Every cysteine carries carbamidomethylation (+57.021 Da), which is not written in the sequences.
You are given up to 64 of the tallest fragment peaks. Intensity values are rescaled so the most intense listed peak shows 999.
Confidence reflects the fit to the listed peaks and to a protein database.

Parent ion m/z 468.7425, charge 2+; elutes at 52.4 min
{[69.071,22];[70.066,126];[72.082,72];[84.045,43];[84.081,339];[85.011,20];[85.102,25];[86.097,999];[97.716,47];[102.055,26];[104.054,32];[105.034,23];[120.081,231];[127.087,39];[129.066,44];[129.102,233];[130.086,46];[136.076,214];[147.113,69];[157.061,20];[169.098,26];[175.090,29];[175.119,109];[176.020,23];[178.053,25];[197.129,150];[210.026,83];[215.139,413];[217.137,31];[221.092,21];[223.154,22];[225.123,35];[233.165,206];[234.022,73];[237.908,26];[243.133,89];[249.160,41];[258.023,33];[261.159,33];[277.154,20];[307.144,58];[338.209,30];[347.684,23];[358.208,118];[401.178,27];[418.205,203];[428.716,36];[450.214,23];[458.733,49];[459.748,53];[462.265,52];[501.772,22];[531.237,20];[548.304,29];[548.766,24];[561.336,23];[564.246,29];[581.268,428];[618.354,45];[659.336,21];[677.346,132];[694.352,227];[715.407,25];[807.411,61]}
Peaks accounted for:
m/z 175.119: y1 +R
m/z 418.205: y3 +NE
m/z 581.268: y4 +Y
m/z 694.352: y5 +I
m/z 347.684: y5++
m/z 243.133: b2 +EI
m/z 401.178: y3-NH3
m/z 564.246: y4-NH3
m/z 225.123: b2-H2O
m/z 338.209: b3-H2O
m/z 102.055: a1
m/z 215.139: a2
m/z 249.160: internal IY-CO
m/z 277.154: internal IY
m/z 84.045: immonium E-H2O
m/z 86.097: immonium L/I
m/z 136.076: immonium Y
Leading candidate: EIIYNER
Estimated confidence: probable
Other contenders: -
PTMs: none; Chemical formula: C41H65N11O14; Error: -0.9 ppm; Share of listed intensity explained: 50%; Cleavages seen: 4 of 6; Species: Staphylococcus aureus; Measured neutral mass: 935.470 Da; Stretches of unproven order: E1-I2, N5-E6

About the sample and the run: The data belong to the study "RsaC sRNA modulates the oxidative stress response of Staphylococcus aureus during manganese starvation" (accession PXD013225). Derived from Staphylococcus aureus. Sample conditions: material: cytoplasmic proteins; method: label-free nanoLC-MS/MS. Digestion enzyme: trypsin.